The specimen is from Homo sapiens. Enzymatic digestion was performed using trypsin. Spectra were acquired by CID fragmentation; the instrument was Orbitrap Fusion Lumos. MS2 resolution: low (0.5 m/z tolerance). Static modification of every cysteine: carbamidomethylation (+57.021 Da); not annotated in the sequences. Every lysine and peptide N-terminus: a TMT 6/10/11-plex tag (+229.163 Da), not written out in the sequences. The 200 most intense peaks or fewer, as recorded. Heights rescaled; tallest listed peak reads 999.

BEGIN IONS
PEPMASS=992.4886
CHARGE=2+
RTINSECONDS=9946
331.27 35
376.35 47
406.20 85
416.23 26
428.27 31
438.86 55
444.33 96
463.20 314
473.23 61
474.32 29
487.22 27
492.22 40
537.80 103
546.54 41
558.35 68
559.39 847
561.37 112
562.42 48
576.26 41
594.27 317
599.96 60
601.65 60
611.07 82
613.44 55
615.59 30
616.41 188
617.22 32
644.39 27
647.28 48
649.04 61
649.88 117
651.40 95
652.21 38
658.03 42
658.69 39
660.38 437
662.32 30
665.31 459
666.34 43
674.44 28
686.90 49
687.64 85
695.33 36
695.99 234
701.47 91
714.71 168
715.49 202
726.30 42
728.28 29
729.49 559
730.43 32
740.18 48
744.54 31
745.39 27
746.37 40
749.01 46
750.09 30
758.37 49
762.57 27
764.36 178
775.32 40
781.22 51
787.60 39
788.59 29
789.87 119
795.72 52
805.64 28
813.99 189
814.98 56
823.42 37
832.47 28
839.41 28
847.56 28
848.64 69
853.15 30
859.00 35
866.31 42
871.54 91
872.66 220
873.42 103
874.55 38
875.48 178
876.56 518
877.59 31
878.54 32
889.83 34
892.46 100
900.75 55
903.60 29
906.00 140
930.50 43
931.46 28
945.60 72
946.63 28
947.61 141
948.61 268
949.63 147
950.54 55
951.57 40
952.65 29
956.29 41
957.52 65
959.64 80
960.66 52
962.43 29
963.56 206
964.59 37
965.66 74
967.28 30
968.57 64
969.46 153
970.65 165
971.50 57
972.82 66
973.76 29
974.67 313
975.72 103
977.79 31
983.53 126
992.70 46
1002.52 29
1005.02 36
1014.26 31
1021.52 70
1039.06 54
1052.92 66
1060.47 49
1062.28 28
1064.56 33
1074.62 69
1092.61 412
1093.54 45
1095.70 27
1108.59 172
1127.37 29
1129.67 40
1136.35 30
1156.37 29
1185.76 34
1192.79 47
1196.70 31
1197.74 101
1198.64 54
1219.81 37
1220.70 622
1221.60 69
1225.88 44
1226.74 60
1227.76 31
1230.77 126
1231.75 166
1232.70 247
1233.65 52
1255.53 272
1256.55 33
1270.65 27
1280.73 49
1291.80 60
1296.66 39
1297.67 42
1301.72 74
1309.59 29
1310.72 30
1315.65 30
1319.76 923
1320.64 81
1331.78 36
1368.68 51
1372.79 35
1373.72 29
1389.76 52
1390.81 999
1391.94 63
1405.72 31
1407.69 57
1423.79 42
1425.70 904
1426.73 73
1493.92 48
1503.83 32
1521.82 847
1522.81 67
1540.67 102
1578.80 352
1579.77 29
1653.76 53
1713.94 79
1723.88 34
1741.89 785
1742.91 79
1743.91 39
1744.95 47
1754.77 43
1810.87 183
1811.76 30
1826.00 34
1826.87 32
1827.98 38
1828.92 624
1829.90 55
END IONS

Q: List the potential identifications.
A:
#1 TLDGIFSEQVAMGYSH - confident

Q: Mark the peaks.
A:
b1 331.27
y3 406.20
b2 444.33
y4 463.20
b3 559.39
y5-18 576.26
y5 594.27
b4 616.41
b4 M+1 617.22
y6-18 647.28
y6 665.31
y6 M+1 666.34
a5 701.47
b5 729.49
b5 M+1 730.43
y7-18 746.37
y7 764.36
a6 848.64
y8-17 875.48
b6 876.56
b6 M+1 877.59
y8 892.46
b7-18 945.60
b7-18 M+1 946.63
b7 963.56
b7 M+1 964.59
parent-18(2+) 983.53
y9 1021.52
b8-18 1074.62
b8 1092.61
b8 M+1 1093.54
y10 1108.59
b9 1220.70
b9 M+1 1221.60
y11 1255.53
y11 M+1 1256.55
b10-18 1301.72
b10 1319.76
b10 M+1 1320.64
y12 1368.68
b11-18 1372.79
b11 1390.81
b11 M+1 1391.94
y13-18 1407.69
y13 1425.70
y13 M+1 1426.73
b12-18 1503.83
b12 1521.82
b12 M+1 1522.81
y14 1540.67
b13 1578.80
b13 M+1 1579.77
y15 1653.76
b14-18 1723.88
b14 1741.89
b14 M+1 1742.91
b15-18 1810.87
b15-18 M+1 1811.76
b15 1828.92
b15 M+1 1829.90

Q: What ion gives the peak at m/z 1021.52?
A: Identity of m/z 1021.52: y9 - the last 9 residues (EQVAMGYSH), charge 1+.

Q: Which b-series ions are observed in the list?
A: b1, b2, b3, b4, b5, b6, b7, b8, b9, b10, b11, b12, b13, b14 and b15.